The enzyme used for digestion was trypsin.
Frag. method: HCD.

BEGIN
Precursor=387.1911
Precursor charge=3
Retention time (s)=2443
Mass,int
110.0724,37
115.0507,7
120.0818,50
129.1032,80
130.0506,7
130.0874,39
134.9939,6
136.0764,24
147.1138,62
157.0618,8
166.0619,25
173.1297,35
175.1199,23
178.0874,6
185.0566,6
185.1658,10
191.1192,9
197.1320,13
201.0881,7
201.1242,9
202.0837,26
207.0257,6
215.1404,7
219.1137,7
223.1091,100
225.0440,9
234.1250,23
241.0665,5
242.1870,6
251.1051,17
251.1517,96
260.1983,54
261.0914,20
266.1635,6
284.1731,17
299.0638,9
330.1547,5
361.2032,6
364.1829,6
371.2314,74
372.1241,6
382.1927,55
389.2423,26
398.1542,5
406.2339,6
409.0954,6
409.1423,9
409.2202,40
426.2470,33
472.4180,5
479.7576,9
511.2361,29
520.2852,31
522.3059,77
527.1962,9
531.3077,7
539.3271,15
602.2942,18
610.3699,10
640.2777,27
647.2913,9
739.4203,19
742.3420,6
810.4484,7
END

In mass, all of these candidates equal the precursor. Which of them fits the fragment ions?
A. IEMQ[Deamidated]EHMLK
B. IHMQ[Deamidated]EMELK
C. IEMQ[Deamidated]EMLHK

Final answer: B, IHMQ[Deamidated]EMELK.

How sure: very strong
Interpreted peaks: 110.0724: immonium H; 129.1032: y1-18; 130.0874: y1-17; 147.1138: y1; 242.1870: y2-18; 251.1517: b2; 260.1983: y2; 364.1829: b3-18; 371.2314: y3-18; 382.1927: b3; 389.2423: y3; 398.1542: internal HMQ[Deamidated]; 511.2361: b4; 520.2852: y4; 527.1962: internal HMQ[Deamidated]E; 640.2777: b5